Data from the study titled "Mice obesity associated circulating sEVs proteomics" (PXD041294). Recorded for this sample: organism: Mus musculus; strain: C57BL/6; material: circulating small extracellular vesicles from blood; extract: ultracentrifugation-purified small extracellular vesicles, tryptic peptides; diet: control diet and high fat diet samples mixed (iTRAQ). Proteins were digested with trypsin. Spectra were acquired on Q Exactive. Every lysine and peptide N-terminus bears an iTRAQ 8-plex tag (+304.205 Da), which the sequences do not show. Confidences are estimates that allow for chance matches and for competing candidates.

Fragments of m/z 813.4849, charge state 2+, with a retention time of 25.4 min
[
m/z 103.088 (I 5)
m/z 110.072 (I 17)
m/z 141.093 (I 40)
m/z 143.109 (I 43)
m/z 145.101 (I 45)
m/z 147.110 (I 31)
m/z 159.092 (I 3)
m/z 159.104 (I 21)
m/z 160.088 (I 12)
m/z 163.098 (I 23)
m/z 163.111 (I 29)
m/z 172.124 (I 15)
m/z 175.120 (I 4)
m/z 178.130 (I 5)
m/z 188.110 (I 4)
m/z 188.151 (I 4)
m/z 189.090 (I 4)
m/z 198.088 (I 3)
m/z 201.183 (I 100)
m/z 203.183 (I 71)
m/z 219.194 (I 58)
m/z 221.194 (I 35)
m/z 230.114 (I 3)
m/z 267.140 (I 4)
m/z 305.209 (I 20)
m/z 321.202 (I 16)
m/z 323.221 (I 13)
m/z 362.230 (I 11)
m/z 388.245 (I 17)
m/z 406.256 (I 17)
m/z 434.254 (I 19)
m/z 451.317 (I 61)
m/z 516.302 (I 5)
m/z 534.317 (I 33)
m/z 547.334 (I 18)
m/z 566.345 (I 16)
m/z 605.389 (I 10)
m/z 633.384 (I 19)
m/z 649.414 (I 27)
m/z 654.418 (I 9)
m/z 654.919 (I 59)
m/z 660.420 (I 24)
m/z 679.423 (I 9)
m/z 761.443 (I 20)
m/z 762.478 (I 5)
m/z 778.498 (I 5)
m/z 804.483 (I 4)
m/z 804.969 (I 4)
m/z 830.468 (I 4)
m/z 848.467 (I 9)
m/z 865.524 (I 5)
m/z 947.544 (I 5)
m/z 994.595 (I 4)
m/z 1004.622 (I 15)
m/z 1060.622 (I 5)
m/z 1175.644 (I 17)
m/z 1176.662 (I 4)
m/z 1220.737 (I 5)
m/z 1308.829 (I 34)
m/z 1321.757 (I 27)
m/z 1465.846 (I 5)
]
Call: TQVQSVIDK
Confidence: very high, 99%
PTMs: only the fixed ones; Calculated monoisotopic mass: 1624.9609 Da; Precursor error: -3.5 ppm; Intensity explained: 23%; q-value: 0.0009; Precursor neutral mass: 1624.955 Da
Ion assignments:
cleaved tag 305.209
b1 406.256
y1 451.317
b2-H2O 516.302
b2 534.317
y2 566.345
a3 605.389
b3 633.384
y3 679.423
b4 761.443
y4 778.498
precursor-H2O^2 804.483
precursor-NH3^2 804.969
b5-H2O 830.468
b5 848.467
y5 865.524
b6 947.544
b7 1060.622
b8 1175.644